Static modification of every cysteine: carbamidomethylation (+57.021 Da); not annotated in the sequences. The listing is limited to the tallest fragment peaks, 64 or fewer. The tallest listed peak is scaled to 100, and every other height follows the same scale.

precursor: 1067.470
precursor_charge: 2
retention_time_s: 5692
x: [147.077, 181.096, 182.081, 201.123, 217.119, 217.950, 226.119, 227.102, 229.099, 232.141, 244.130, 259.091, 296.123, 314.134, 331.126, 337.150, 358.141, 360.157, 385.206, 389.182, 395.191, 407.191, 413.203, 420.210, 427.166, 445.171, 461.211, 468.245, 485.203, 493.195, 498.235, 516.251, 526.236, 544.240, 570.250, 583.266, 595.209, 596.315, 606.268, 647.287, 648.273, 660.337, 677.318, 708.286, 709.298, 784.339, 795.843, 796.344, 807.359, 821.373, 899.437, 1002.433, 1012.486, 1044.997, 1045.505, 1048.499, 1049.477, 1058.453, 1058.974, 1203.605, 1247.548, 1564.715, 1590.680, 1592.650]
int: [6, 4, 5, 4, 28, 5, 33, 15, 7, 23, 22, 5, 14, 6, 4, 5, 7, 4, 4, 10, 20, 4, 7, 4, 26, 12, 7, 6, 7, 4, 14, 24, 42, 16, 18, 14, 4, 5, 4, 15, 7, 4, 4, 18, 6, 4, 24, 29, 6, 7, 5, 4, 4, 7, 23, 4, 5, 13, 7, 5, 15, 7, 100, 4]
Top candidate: MPESVPMDNFTTHWNDGR
Estimated probability: 99%
Chemical formula: C91H132N26O30S2; Calculated mass: 2132.9044 Da; Intensity explained: 49%; Taxon: Nematostella vectensis; Order taken from the database: M1-P2, P6-D8, N9-T12, N15-D16, G17-R18
Peak labels:
y2 232.141
y4 461.211
y5 647.287
y6 784.339
y10 1247.548
y13 1590.680
y13++ 795.843
b2 229.099
b3 358.141
b4 445.171
b5 544.240
b4-H2O 427.166
b5-H2O 526.236
precursor-H2O++ 1058.453
internal-PE 227.102
internal-PES-H2O 296.123
internal-PES 314.134
internal-PESV 413.203
y13++ isotope 796.344

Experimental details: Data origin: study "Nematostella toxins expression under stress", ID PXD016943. Sample from Nematostella vectensis. Experimental condition: material: whole polyps (3 females pooled); strain: North Carolina population; treatment: control (20 °C, normal conditions). Digested with trypsin. These are HCD spectra acquired on Q Exactive.